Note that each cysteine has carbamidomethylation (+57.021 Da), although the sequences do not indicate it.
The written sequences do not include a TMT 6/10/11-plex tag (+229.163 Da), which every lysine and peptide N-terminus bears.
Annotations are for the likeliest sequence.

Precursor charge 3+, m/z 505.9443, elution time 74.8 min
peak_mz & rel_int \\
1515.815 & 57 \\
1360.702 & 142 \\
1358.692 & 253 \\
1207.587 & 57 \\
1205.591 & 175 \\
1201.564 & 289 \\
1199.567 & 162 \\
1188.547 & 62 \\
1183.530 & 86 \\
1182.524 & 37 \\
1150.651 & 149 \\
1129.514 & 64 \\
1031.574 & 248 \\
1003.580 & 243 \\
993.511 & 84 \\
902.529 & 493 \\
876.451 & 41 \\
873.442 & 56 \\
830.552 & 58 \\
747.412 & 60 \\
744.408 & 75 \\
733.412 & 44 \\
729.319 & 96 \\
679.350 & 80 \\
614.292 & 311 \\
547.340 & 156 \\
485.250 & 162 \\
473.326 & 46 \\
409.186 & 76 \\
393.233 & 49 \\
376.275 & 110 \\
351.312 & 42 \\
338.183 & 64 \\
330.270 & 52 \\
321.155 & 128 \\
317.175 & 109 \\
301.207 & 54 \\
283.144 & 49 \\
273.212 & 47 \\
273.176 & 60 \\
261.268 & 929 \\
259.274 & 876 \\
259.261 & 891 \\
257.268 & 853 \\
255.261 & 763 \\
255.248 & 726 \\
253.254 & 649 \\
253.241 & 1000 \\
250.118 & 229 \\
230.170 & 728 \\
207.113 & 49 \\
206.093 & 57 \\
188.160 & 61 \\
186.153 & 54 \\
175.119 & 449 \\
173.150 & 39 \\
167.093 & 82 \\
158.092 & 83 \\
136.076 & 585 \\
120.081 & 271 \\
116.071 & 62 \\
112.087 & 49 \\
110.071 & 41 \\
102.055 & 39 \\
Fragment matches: {"102.055": "imm(E)", "112.087": "imm(R-NH3)", "120.081": "imm(F)", "136.076": "imm(Y)", "158.092": "y1-NH3", "175.119": "y1", "230.170": "intact tag", "273.212": "a1", "301.207": "b1", "321.155": "y2-NH3", "338.183": "y2", "485.250": "y3", "614.292": "y4", "729.319": "y5", "902.529": "b4", "1003.580": "a5", "1031.574": "b5", "1515.815": "precursor"}
Proposed sequence: AKEDEFYR
Confidence: 0.99
Mods: only the fixed ones; Formula: C63[13C]8H108N14[15N]2O20; Monoisotopic mass: 1514.8135 Da; Precursor error: -1.6 ppm; Intensity explained: 29%; Bond coverage: 6 of 7; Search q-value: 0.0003; Protein match: Small subunit ribosomal protein S9 (MGAL_10B036951, A0A8B6GKA0); Species: Mytilus galloprovincialis; Order not fixed by the main ion series: K2-E3

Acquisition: Material from Mytilus galloprovincialis was analysed. Conditions of this sample: material: oocytes; multiplexed conditions: seawater control, DMSO 1.5 M, ethylene glycol 1.5 M, each cryoprotectant with flash freezing or monitored slow freezing; fraction: 3. Proteins were subjected to digestion with trypsin. Spectra from LTQ Orbitrap Elite.